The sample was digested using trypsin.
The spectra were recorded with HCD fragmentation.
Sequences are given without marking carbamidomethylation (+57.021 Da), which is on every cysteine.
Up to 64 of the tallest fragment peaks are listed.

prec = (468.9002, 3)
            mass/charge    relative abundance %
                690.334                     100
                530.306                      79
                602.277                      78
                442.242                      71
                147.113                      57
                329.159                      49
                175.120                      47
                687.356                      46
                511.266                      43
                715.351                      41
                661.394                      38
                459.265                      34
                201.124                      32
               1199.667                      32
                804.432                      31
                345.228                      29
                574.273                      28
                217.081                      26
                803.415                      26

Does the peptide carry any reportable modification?
No, nothing to report.

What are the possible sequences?
RGDICICNAAVR
Estimated confidence: 99%

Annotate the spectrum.
y1: 175.12
b3: 329.16
y3: 345.23
b4: 442.24
y5: 530.31
b5: 602.28
y6: 690.33
b6: 715.35
y7: 803.42